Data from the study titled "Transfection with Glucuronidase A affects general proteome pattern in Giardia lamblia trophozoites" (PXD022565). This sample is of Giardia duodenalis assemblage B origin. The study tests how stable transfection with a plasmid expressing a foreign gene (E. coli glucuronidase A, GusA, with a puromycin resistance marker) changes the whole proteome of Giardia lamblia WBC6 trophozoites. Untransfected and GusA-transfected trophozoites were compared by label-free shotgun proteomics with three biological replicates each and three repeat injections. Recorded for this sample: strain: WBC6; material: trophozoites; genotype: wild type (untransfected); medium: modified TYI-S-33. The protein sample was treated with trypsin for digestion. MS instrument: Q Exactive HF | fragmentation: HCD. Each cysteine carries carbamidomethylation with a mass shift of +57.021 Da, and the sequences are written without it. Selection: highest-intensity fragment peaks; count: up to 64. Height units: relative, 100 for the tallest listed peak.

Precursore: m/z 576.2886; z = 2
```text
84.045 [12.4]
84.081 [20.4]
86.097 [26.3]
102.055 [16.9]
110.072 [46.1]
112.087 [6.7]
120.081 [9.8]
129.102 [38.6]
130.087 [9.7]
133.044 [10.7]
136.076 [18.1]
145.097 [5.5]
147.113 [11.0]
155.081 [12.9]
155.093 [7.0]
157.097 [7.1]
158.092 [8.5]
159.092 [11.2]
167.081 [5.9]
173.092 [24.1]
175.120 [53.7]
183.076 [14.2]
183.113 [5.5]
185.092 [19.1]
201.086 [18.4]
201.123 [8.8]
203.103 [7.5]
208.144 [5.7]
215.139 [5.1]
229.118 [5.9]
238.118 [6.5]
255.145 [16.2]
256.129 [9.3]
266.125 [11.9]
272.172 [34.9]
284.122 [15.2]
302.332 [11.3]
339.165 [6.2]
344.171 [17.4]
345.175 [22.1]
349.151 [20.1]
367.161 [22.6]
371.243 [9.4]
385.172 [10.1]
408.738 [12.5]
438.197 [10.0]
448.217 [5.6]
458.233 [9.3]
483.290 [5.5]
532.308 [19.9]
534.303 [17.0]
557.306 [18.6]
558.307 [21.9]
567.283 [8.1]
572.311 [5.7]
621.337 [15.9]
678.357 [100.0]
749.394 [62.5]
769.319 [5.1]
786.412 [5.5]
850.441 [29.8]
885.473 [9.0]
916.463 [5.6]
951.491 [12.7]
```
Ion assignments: 175.120 = y(1) | 272.172 = y(2) | 371.243 = y(3) | 534.303 = y(4) | 621.337 = y(5) | 678.357 = y(6) | 749.394 = y(7) | 850.441 = y(8) | 951.491 = y(9) | 201.086 = b(2) | 158.092 = y(1)-NH3 | 255.145 = y(2)-NH3 | 183.076 = b(2)-H2O | 284.122 = b(3)-H2O | 385.172 = b(4)-H2O | 102.055 = a(1) | 173.092 = a(2) | 567.283 = p-H2O++ | 185.092 = int. TT-H2O | 203.103 = int. TT | 345.175 = int. ATTA | 84.045 = immonium E-H2O | 112.087 = immonium R-NH3 | 136.076 = immonium Y
Top candidate: EATTAGSYVPR (confident)
Modified residues: none; Molecular formula: C49H78N14O18; Calculated monoisotopic mass: 1150.5619 Da; Mass error: +0.7 ppm; Matched intensity: 53%; Bonds covered: 9 of 10; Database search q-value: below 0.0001; Measured neutral mass: 1150.563 Da; Order not shown by the fragments: E1-A2